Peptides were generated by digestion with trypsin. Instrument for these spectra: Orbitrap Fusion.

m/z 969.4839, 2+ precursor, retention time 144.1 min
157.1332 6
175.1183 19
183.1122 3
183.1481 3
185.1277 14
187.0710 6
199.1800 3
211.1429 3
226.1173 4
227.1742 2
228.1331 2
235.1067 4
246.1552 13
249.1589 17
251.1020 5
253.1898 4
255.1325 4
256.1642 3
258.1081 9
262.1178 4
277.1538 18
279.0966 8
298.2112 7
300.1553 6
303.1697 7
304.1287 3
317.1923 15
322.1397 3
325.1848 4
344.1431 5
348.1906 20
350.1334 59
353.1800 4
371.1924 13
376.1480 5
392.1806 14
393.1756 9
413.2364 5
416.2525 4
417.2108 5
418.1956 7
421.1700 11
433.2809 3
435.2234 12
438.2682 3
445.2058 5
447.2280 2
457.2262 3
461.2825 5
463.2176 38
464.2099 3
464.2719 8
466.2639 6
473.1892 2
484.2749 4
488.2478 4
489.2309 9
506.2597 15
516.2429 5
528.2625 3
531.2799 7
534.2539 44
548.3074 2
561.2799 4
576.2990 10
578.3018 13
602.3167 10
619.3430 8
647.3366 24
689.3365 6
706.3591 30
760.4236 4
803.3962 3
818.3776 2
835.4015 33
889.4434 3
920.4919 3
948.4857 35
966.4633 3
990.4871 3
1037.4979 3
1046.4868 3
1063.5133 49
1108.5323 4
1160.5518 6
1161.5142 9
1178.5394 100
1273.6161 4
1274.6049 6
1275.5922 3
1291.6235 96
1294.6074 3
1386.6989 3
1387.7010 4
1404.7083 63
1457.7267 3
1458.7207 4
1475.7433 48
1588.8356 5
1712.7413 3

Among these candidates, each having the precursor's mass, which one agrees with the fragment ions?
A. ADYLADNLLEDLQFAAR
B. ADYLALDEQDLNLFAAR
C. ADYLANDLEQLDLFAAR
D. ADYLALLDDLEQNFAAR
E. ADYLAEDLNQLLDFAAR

Answer: D (ADYLALLDDLEQNFAAR). Series b and y, matched ions: 10 for A, 12 for B, 10 for C, 19 for D and 10 for E.

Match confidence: almost certain
Marked peaks: 175.1183 = y1, 246.1552 = y2, 317.1923 = y3, 578.3018 = y5, 706.3591 = y6, 835.4015 = y7, 948.4857 = y8, 1063.5133 = y9, 1178.5394 = y10, 1291.6235 = y11, 1404.7083 = y12, 1475.7433 = y13, 1588.8356 = y14, 187.0710 = b2, 350.1334 = b3, 463.2176 = b4, 534.2539 = b5, 647.3366 = b6, 760.4236 = b7, 561.2799 = y5-NH3, 689.3365 = y6-NH3, 818.3776 = y7-NH3, 1046.4868 = y9-NH3, 1161.5142 = y10-NH3, 1273.6161 = y11-H2O, 1274.6049 = y11-NH3, 1386.6989 = y12-H2O, 1457.7267 = y13-H2O, 1458.7207 = y13-NH3, 445.2058 = b4-H2O, 516.2429 = b5-H2O, 322.1397 = a3, 435.2234 = a4, 506.2597 = a5, 619.3430 = a6, 157.1332 = LA-CO internal, 185.1277 = LA internal, 199.1800 = LL-CO internal, 227.1742 = LL internal, 249.1589 = YL-CO internal, 251.1020 = DY-CO internal, 258.1081 = EQ internal, 262.1178 = NF internal, 277.1538 = YL internal, 279.0966 = DY internal, 298.2112 = LAL internal, 344.1431 = LDD internal, 348.1906 = YLA internal, 353.1800 = LEQ-H2O internal, 371.1924 = LEQ internal, 392.1806 = DYL internal, 413.2364 = ALLD internal, 457.2262 = LLDD internal, 473.1892 = DDLE internal, 1387.7010 = y12-H2O iso1